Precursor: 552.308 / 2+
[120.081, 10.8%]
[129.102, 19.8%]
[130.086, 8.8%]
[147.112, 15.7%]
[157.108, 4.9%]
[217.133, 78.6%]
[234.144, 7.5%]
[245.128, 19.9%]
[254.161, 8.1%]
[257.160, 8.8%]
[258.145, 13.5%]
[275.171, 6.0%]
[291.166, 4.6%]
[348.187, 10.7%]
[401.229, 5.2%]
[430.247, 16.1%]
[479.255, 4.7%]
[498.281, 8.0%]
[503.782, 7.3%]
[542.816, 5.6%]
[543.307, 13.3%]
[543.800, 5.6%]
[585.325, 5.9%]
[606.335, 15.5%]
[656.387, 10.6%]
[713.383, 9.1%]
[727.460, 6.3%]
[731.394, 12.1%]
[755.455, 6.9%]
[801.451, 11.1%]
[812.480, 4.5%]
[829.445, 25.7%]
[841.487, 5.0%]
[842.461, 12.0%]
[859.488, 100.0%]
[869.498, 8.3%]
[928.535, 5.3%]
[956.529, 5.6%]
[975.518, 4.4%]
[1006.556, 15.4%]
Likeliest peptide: PFPRPPHQK - confident
Mods: none | Molecular formula: C52H78N16O11 | Theoretical neutral mass: 1102.6036 Da | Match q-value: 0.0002 | Measured neutral mass: 1102.601 Da
Assigned peaks:
ion	m/z
immonium F	120.08
y1-H2O	129.10
y1-NH3	130.09
y1	147.11
a2	217.13
b2	245.13
int(PR)	254.16
y2-H2O	257.16
y2-NH3	258.15
y2	275.17
int(FPR)	401.23
y7 2+	430.25
b8 2+	479.26
b4	498.28
y8 2+	503.78
p-H2O 2+	543.31
p-NH3 2+	543.80
int(PRPPH)	585.33
y5	606.34
int(PRPPHQ)	713.38
a7	801.45
b7	829.45
y7-NH3	842.46
y7	859.49
y8	1006.56

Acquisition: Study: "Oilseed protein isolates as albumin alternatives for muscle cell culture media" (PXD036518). Sample conditions: organism: Glycine max; material: soybean protein isolate; extract: alkaline extraction, acid precipitation, soluble at pH 7.2, ultrafiltration 3 kDa. Protease: trypsin. Measured on Orbitrap Exploris 480 (HCD).